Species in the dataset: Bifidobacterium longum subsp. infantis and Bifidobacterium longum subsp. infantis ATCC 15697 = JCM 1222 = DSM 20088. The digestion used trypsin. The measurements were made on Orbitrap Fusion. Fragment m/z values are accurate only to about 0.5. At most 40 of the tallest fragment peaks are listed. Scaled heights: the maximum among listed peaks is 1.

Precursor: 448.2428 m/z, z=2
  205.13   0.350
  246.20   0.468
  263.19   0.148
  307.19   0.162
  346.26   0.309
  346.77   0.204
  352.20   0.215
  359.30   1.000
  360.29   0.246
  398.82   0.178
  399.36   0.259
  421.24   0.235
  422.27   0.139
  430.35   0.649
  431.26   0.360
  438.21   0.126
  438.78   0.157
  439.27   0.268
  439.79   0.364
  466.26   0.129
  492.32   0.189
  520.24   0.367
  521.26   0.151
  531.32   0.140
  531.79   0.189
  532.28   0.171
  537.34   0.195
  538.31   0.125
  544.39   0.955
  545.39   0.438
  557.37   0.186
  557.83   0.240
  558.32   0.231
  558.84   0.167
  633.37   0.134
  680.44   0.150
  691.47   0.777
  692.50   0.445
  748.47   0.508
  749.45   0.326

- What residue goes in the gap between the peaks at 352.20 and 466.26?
  Measured gap 114.06 versus residue mass 114.04: a match to asparagine (N).

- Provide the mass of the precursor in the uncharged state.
  Take the m/z, subtract 1.00728, multiply what remains by 2, and you get 894.471 Da.

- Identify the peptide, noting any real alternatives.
  * FGFNAIAR: high

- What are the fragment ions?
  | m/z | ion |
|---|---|
| 205.13 | b(2) |
| 246.20 | y(2) |
| 346.26 | y(6)^2 |
| 352.20 | b(3) |
| 359.30 | y(3) |
| 360.29 | y(3)+i |
| 430.35 | y(4) |
| 439.27 | parent-H2O^2 |
| 466.26 | b(4) |
| 520.24 | b(5)-NH3 |
| 521.26 | b(5)-NH3+i |
| 537.34 | b(5) |
| 544.39 | y(5) |
| 545.39 | y(5)+i |
| 633.37 | b(6)-NH3 |
| 691.47 | y(6) |
| 692.50 | y(6)+i |
| 748.47 | y(7) |

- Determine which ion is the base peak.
  Peak at m/z 359.30, assigned y(3): the last 3 residues (IAR), charge 1+.

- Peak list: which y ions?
  y2, y3, y4, y5, y6 and y7.